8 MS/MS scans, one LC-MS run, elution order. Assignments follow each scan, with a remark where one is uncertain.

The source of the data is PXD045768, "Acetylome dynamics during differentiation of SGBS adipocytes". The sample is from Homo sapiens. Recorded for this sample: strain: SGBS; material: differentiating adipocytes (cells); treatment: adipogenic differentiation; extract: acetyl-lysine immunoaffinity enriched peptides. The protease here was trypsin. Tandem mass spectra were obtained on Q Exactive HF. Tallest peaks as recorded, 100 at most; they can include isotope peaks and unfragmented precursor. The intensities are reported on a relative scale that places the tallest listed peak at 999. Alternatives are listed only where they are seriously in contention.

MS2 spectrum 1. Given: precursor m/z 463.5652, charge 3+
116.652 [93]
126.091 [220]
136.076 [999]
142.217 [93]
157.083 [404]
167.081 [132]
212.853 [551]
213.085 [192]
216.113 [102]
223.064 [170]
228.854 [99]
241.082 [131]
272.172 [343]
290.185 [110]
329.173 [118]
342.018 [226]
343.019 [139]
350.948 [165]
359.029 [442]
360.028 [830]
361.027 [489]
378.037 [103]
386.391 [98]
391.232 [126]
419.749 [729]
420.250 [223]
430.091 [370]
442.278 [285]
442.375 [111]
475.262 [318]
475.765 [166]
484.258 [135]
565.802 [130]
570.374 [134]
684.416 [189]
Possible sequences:
1. EEYEGPNKK[Acetyl]PR (prob. 0.95)
Molecular formula: C60H93N17O21 | Bonds covered: 6 of 10 | Protein match: Splicing factor, proline- and glutamine-rich (SFPQ, P23246) | Position in protein: 696-706 | Taxon: Homo sapiens
Peak labels: y2 at 272.172, y3 at 442.278, y4 at 570.374, y5 at 684.416, y7++ at 419.749, y9++ at 565.802, y8-H2O++ at 475.262, b2-H2O at 241.082, imm K(ac)-NH3 at 126.091, imm Y at 136.076, y7++ M+1 at 420.250, y8-H2O++ M+1 at 475.765

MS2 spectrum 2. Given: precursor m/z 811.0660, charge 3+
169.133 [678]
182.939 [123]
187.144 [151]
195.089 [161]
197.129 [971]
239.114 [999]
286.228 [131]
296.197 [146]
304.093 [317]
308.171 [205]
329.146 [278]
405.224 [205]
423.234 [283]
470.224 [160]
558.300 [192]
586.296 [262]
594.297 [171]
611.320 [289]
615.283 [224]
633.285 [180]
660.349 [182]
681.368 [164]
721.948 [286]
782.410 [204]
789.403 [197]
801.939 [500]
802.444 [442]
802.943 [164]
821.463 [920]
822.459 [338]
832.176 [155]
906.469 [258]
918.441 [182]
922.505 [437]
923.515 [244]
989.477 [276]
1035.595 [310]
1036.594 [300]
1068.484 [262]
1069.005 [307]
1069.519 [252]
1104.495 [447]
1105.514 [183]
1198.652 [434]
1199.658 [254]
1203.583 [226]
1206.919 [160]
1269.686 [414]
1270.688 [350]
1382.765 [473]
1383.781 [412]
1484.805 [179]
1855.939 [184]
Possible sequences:
1. VPVPEDKYTAQVDAEEK[Acetyl]EDVK (prob. 0.80)
2. VPVPEDKYTAQVDAEEKEDVK[Acetyl] (prob. 0.10)
The fragments leave the site open.
Protein match: ATP synthase peripheral stalk subunit d, mitochondrial (ATP5PD, O75947) | Position in protein: 79-99 | Taxon: Homo sapiens
Peak labels (first sequence): y5 at 660.349, y6 at 789.403, y7 at 918.441, y8 at 989.477, y9 at 1104.495, y10 at 1203.583, y18++ at 1068.484, b2 at 197.129, b3 at 296.197, a2 at 169.133, internal PEDK at 470.224, internal PEDKY at 633.285

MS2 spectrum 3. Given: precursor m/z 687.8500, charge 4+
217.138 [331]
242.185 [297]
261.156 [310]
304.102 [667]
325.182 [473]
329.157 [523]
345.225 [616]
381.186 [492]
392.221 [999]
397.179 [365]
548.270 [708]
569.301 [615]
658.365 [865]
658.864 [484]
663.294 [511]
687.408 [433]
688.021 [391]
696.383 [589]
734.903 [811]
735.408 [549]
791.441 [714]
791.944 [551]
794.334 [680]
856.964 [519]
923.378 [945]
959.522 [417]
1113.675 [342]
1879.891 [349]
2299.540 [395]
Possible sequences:
1. KLNVTEQEKIDK[Acetyl]LMIEMDGTENK (prob. 0.60)
2. KLNVTEQEK[Acetyl]IDKLMIEMDGTENK (prob. 0.20)
3. K[Acetyl]LNVTEQEKIDKLMIEMDGTENK (prob. 0.05)
The fragments leave the site open.
Protein match: Alpha-enolase (ENO1, P06733) | Position in protein: 81-103 | Taxon: Homo sapiens
Peak labels (first sequence): y2 at 261.156, y5 at 548.270, y6 at 663.294, y7 at 794.334, y8 at 923.378, b2 at 242.185, b12++ at 734.903, b13++ at 791.441, b14++ at 856.964, b12++ M+1 at 735.408, b13++ M+1 at 791.944

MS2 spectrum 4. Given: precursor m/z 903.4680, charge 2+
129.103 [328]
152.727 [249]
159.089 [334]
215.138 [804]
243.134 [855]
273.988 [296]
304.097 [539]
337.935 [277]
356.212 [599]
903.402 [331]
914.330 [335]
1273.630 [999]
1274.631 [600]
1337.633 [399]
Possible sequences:
1. EILIPVFK[Acetyl]NM[Oxidation]ADAMR (prob. 0.35)
2. EILIPVFK[Acetyl]NMADAM[Oxidation]R (prob. 0.25)
The fragments leave the site open.
Peak labels (first sequence): y11 at 1337.633, b2 at 243.134, b3 at 356.212, y11-CH4SO at 1273.630, a2 at 215.138, y11-CH4SO M+1 at 1274.631

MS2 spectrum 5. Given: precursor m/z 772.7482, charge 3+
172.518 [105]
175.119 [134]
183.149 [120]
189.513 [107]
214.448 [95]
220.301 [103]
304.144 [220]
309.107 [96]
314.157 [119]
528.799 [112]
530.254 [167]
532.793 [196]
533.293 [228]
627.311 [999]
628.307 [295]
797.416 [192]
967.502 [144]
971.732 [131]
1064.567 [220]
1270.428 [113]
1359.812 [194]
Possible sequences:
1. MGLVDQLVEPLGPGLK[Acetyl]PPEER (prob. 0.90)
Molecular formula: C103H170N26O32S | Bonds covered: 6 of 20 | Protein match: Trifunctional enzyme subunit alpha, mitochondrial (HADHA, P40939) | Position in protein: 215-235 | Taxon: Homo sapiens
Peak labels: y1 at 175.119, y4 at 530.254, y5 at 627.311, y5++ at 314.157, y6 at 797.416, y8 at 967.502, y9 at 1064.567, y9++ at 532.793, y9++ M+1 at 533.293

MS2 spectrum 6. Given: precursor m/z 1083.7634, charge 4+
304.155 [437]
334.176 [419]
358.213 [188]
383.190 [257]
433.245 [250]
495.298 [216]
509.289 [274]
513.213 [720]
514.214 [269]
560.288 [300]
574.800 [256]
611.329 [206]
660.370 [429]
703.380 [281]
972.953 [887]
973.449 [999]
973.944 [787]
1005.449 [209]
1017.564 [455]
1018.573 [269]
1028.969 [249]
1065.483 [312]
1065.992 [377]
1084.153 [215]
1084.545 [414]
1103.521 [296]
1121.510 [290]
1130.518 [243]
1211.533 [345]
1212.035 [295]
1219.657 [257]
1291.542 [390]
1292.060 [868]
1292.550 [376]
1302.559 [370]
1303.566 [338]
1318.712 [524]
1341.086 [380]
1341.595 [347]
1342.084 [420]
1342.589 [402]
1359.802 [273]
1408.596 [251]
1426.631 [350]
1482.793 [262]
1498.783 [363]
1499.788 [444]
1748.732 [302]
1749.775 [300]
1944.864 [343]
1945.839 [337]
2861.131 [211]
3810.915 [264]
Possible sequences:
1. GLVDKFPLFMAVYK[Acetyl]VC[Carbamidomethyl]YEGQPVGEFIHC[Carbamidomethyl]LQNHPEHM (prob. 0.90)
Molecular formula: C198H291N49O53S4 | Bonds covered: 14 of 35 | Protein match: Glycerol-3-phosphate dehydrogenase [NAD(+)], cytoplasmic (GPD1, P21695) | Position in protein: 314-349 | Taxon: Homo sapiens
Peak labels: y4 at 513.213, y8 at 1005.449, y10 at 1302.559, y14 at 1748.732, y16 at 1944.864, y16++ at 972.953, y18++ at 1065.483, y20++ at 1211.533, y21++ at 1291.542, y22++ at 1341.086, b6 at 660.370, b9 at 1017.564, b9++ at 509.289, b10++ at 574.800, b11 at 1219.657, b12 at 1318.712, y19-NH3++ at 1121.510, b5-H2O at 495.298, internal YK[Acetyl] at 334.176, internal FPL at 358.213, internal PVGE at 383.190, internal VYK[Acetyl] at 433.245, internal PLFMA at 560.288, y4 M+1 at 514.214, y16++ M+1 at 973.449, y16++ M+2 at 973.944, b9 M+1 at 1018.573, y18++ M+1 at 1065.992, y20++ M+1 at 1212.035, y10 M+1 at 1303.566, y22++ M+1 at 1341.595

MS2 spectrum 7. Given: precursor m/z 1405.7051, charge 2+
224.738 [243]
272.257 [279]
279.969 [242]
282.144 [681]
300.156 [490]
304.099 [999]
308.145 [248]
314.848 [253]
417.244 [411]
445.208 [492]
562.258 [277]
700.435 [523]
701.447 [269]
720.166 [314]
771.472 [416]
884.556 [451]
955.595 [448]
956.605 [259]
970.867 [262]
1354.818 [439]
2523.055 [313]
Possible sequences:
1. EK[Acetyl]YC[Carbamidomethyl]TFNDDIQGTAAVALAGLLAAQK (prob. 0.70)
2. [Acetyl]-EKYC[Carbamidomethyl]TFNDDIQGTAAVALAGLLAAQK (prob. 0.20)
The fragments leave the site open.
Protein match: NAD-dependent malic enzyme, mitochondrial (ME2, P23368) | Position in protein: 271-296 | Taxon: Homo sapiens
Peak labels (first sequence): y4 at 417.244, y7 at 700.435, y8 at 771.472, y9 at 884.556, y10 at 955.595, b2 at 300.156, b2-H2O at 282.144, b3-H2O at 445.208, y10 M+1 at 956.605

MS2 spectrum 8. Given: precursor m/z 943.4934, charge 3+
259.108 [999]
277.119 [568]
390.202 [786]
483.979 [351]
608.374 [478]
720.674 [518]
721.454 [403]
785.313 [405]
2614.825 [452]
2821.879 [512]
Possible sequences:
1. [Acetyl]-SFIFEWIYNGFSSVLQFLGLYKK (prob. 0.60)
Peak labels: y5 at 608.374, y6 at 721.454, b2 at 277.119, b3 at 390.202, b2-H2O at 259.108